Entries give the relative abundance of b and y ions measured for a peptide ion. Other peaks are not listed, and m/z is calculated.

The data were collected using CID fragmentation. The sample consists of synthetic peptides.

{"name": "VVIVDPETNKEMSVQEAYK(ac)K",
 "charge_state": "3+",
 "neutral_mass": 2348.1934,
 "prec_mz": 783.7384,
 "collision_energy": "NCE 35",
 "msms": [[276.1630,2,"y4++"],[312.2282,9,"b3"],[317.2183,9,"y2"],[340.6843,6,"y5++"],[404.7136,4,"y6++"],[411.2966,9,"b4"],[454.2478,6,"y7++"],[480.2816,14,"y3"],[497.7638,7,"y8++"],[526.3235,12,"b5"],[548.3058,5,"b10++"],[551.3188,11,"y4"],[563.2841,5,"y9++"],[623.3763,7,"b6"],[627.8054,3,"y10++"],[678.3474,12,"b12++"],[680.3614,20,"y5"],[691.8528,14,"y11++"],[721.8634,10,"b13++"],[748.8743,17,"y12++"],[752.4189,51,"b7"],[771.3976,23,"b14++"],[799.3981,7,"y13++"],[808.4199,19,"y6"],[835.4269,9,"b15++"],[853.4666,3,"b8"],[863.9194,5,"y14++"],[899.9482,16,"b16++"],[907.4883,6,"y7"],[912.4459,69,"y15++"],[935.4667,21,"b17++"],[967.5095,5,"b9"],[969.9593,21,"y16++"],[994.5204,10,"y8"],[1016.9984,7,"b18++"],[1019.4935,70,"y17++"],[1076.0355,100,"y18++"],[1095.6045,6,"b10"],[1102.0511,21,"b19++"],[1125.5609,7,"y9"],[1224.6471,3,"b11"],[1254.6035,1,"y10"],[1355.6875,2,"b12"],[1541.7880,1,"b14"]]}

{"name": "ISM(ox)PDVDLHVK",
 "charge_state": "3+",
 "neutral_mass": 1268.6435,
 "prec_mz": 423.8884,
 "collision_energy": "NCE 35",
 "msms": [[147.1128,2,"y1"],[201.1234,12,"b2"],[246.1812,3,"y2"],[248.6657,13,"y4++"],[306.1792,6,"y5++"],[348.1588,5,"b3"],[355.7134,32,"y6++"],[383.2401,5,"y3"],[413.2269,13,"y7++"],[461.7533,44,"y8++"],[496.3242,7,"y4"],[512.7421,4,"b9++"],[535.2710,76,"y9++"],[560.2385,12,"b5"],[562.2762,6,"b10++"],[578.7870,100,"y10++"],[611.3511,14,"y5"],[659.3069,1,"b6"],[710.4196,5,"y6"],[774.3339,4,"b7"],[825.4465,2,"y7"],[922.4993,19,"y8"]]}

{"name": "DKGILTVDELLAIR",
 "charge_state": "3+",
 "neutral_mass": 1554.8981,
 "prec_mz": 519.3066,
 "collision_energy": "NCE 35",
 "msms": [[175.1190,8,"y1"],[236.6657,5,"y4++"],[244.1292,2,"b2"],[288.2030,41,"y2"],[293.2078,5,"y5++"],[357.7291,3,"y6++"],[359.2401,100,"y3"],[364.2211,5,"b7++"],[414.2347,15,"b4"],[415.2425,14,"y7++"],[421.7346,5,"b8++"],[464.7767,4,"y8++"],[472.3242,83,"y4"],[486.2558,19,"b9++"],[527.3188,8,"b5"],[542.7979,43,"b10++"],[571.8426,12,"y10++"],[585.4083,43,"y5"],[599.3399,39,"b11++"],[628.3665,10,"b6"],[634.8585,25,"b12++"],[656.8954,1,"y12++"],[691.4005,23,"b13++"],[714.4509,9,"y6"],[727.4349,11,"b7"],[829.4778,15,"y7"],[842.4618,4,"b8"],[971.5044,12,"b9"],[1084.5885,12,"b10"],[1268.7096,1,"b12"]]}

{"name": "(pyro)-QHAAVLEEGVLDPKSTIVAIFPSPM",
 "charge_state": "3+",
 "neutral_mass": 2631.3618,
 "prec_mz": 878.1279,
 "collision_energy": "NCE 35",
 "msms": [[247.1111,2,"y2"],[334.1431,3,"y3"],[391.1725,2,"b4"],[431.1959,19,"y4"],[490.2408,4,"b5"],[578.2643,42,"y5"],[603.3250,2,"b6"],[623.3091,2,"b12++"],[691.3484,3,"y6"],[694.3864,3,"y13++"],[732.3675,4,"b7"],[735.8830,2,"b14++"],[751.8998,2,"y14++"],[762.3855,7,"y7"],[779.3990,4,"b15++"],[808.4418,2,"y15++"],[829.9229,2,"b16++"],[861.4539,10,"y8"],[918.4316,2,"b9"],[935.9991,5,"b18++"],[951.0081,2,"y18++"],[971.5176,25,"b19++"],[1017.5000,6,"b10"],[1028.0597,100,"b20++"],[1075.5856,1,"y10"],[1101.5939,54,"b21++"],[1130.5841,18,"b11"],[1157.1241,1,"y22++"],[1162.6177,1,"y11"],[1193.6362,27,"b23++"],[1245.6110,14,"b12"]]}

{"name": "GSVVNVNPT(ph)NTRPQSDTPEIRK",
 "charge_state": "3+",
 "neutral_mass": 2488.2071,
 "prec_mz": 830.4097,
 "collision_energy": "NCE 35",
 "msms": [[244.1292,3,"b3"],[303.2139,2,"y2"],[321.7003,2,"y5++"],[343.1976,8,"b4"],[372.2242,7,"y6++"],[416.2980,5,"y3"],[429.7376,3,"y7++"],[457.2405,6,"b5"],[473.2536,3,"y8++"],[537.2829,3,"y9++"],[545.3406,4,"y4"],[556.3090,17,"b6"],[585.8093,18,"y10++"],[642.3933,32,"y5"],[660.3088,6,"b12++"],[663.8599,17,"y11++"],[670.3519,18,"b7"],[714.3837,4,"y12++"],[743.4410,30,"y6"],[767.4046,18,"b8"],[771.4052,12,"y13++"],[772.8645,41,"b14++"],[816.3805,16,"b15++"],[858.4680,6,"y7"],[861.9122,49,"y14++"],[873.8940,10,"b16++"],[910.4385,95,"y15++"],[924.4178,5,"b17++"],[945.5000,6,"y8"],[967.4600,68,"y16++"],[972.9442,3,"b18++"],[1016.9942,58,"y17++"],[1037.4655,4,"b19++"],[1062.4615,2,"b10"],[1074.0156,100,"y18++"],[1094.0076,5,"b20++"],[1123.5499,24,"y19++"],[1163.5093,8,"b11"],[1170.6113,4,"y10"],[1172.0581,8,"b21++"],[1173.0841,10,"y20++"],[1216.6001,2,"y21++"],[1319.6104,5,"b12"],[1326.7124,3,"y11"],[1746.7806,2,"b16"]]}

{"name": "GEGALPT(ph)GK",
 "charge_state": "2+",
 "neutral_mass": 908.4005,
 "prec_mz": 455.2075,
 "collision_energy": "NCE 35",
 "msms": [[147.1128,17,"y1"],[187.0713,68,"b2"],[241.6042,3,"y4++"],[244.0928,7,"b3"],[315.1299,17,"b4"],[362.1755,62,"y7++"],[385.1483,3,"y3"],[428.2140,39,"b5"],[482.2010,64,"y4"],[525.2667,1,"b6"],[595.2851,33,"y5"],[666.3222,5,"y6"],[706.2808,1,"b7"],[723.3437,100,"y7"],[763.3022,7,"b8"]]}